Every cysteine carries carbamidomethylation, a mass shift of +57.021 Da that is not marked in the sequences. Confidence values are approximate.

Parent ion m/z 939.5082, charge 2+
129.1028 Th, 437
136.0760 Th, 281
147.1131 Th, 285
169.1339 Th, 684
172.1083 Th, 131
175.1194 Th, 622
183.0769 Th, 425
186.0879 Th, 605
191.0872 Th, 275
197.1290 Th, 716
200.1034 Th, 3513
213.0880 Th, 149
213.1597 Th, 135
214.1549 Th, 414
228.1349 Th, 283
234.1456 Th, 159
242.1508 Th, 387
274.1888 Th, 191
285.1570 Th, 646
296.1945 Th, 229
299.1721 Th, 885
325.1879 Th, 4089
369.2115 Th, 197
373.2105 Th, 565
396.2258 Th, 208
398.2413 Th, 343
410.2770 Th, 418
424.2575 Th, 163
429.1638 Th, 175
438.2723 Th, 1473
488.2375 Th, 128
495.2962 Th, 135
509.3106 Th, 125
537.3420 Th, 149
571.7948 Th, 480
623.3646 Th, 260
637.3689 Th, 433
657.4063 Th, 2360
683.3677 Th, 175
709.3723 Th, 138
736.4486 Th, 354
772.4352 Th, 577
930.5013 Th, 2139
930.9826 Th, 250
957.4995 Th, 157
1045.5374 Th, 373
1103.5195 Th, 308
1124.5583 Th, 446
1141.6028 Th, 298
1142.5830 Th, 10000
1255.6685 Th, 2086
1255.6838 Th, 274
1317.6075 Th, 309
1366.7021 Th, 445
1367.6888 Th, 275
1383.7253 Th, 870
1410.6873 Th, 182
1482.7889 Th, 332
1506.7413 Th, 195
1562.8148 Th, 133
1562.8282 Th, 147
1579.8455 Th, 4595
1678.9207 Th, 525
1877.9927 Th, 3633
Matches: {"AQVPVQLPDGTN[Deamidated]GVQVVR": 0.99}
Elemental formula: C81H136N24O27
Monoisotopic mass: 1877.0007 Da
Error: +0.6 ppm
Matched intensity: 77%
Protein match: DUF3710 domain-containing protein (SRIMR7_09885, A0ABY3YWY0)
Taxon: Streptomyces rimosus
Observed mass: 1877.002 Da
Residues whose order the peaks leave open: A1-Q2, G10-T11, G13-V16
Assignments: y1 = 175.12 | y2 = 274.19 | y6 = 657.41 | y7 = 772.44 | y9 = 930.50 | y10 = 1045.54 | y11 = 1142.58 | y11^2 = 571.79 | y12 = 1255.67 | y13 = 1383.73 | y14 = 1482.79 | y15 = 1579.85 | y16 = 1678.92 | b2 = 200.10 | b3 = 299.17 | b4 = 396.23 | b5 = 495.30 | y13-NH3 = 1366.70 | y13-H2O^2 = 683.37 | y15-NH3 = 1562.81 | b2-NH3 = 183.08 | a2 = 172.11 | internal-VP-CO = 169.13 | internal-VP = 197.13 | internal-PD = 213.09 | internal-QL-CO = 214.15 | internal-QV = 228.13 | internal-QL = 242.15 | internal-GVQ = 285.16 | internal-QVP = 325.19 | internal-QVPV = 424.26 | internal-PVQL = 438.27

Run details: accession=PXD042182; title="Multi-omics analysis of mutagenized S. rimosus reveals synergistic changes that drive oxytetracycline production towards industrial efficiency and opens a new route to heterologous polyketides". Sample source (organism): Streptomyces rimosus subsp. rimosus. Recorded for this sample: material: cells. The peptides result from digestion with trypsin. Run on Q Exactive HF. The software merged each recognised isotope cluster into one peak at charge 1.